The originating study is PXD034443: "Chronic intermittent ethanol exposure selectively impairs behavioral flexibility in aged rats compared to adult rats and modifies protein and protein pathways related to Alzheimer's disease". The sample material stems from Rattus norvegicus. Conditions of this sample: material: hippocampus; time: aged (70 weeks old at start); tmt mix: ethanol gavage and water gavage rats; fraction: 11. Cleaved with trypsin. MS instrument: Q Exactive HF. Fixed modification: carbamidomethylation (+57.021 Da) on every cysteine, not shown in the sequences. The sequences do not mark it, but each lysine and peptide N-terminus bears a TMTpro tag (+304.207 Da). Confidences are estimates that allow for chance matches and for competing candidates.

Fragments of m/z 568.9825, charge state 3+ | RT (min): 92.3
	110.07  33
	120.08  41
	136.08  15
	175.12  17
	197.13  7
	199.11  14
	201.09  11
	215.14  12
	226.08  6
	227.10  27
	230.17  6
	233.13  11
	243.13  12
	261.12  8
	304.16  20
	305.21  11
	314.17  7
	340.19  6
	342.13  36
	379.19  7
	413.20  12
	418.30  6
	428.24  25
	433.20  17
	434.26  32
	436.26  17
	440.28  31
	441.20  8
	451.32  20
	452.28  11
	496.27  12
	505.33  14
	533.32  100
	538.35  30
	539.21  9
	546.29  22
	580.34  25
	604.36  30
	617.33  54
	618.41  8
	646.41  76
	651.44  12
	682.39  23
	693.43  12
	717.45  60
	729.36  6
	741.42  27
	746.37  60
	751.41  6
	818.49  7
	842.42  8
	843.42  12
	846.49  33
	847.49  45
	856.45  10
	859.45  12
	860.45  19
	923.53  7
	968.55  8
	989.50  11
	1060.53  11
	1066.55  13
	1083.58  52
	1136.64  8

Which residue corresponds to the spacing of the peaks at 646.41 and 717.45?
A difference of 71.04 is observed; it matches alanine (A), residue mass 71.04.

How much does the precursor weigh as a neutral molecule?
Using (m/z − 1.00728) × 3, the mass is 1703.926 Da.

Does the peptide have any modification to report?
No reportable modification.

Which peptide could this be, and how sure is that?
EVLAELEALEER
Reliability: very high

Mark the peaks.
* 533.32 = b2
* 646.41 = b3
* 717.45 = b4
* 746.37 = y6
* 617.33 = y5
* 846.49 = b5
* 434.26 = b1
* 546.29 = y4
* 304.16 = y2
* 175.12 = y1
* 433.20 = y3
* 505.33 = a2
* 859.45 = y7
* 243.13 = internal EL
* 215.14 = internal EL-CO
* 201.09 = internal AE
* 305.21 = whole tag
* 618.41 = a3
* 842.42 = y7-NH3
* 818.49 = a5
* 314.17 = internal LAE

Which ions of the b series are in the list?
b1, b2, b3, b4 and b5.

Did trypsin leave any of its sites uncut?
Count: 0.

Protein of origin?
Phosphoenolpyruvate carboxykinase [GTP], mitochondrial (Pck2, F1LQJ7), residues 652 to 663 (shared; other genes: 1).